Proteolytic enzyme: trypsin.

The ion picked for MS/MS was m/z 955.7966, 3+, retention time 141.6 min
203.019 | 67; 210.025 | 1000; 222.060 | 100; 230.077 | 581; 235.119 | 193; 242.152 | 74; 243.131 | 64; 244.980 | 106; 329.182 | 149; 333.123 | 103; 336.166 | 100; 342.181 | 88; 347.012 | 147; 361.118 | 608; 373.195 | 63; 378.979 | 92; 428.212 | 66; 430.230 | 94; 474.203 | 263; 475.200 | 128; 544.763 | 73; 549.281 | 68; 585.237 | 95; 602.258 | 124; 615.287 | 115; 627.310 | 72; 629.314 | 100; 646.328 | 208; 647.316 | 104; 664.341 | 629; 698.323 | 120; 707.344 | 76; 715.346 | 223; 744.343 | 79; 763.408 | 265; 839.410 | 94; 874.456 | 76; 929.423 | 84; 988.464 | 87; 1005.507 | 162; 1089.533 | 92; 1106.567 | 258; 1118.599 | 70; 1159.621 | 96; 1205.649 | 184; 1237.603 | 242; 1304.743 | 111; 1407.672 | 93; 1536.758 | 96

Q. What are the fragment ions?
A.
  230.077 b2
  235.119 internal PH
  242.152 internal IQ
  329.182 y3
  333.123 a3
  336.166 internal PHT
  342.181 internal INN
  361.118 b3
  428.212 internal NIEA
  430.230 y4
  474.203 b4
  475.200 internal MTNQ
  549.281 y5-18
  585.237 b5-17
  602.258 b5
  646.328 y6-18
  647.316 y6-17
  664.341 y6
  698.323 b6-17
  715.346 b6
  763.408 y7
  988.464 b8
  1005.507 y9
  1089.533 y10-17
  1106.567 y10
  1237.603 y11
  1536.758 y14

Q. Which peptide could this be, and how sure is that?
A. DNMIQLC[Carbamidomethyl]INNIEAVMTNQVPHTPVN (high, 99%)

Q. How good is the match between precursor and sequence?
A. The theoretical m/z is 955.7946, which gives an error of +2.1 ppm.

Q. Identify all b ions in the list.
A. b2, b3, b4, b5, b6 and b8.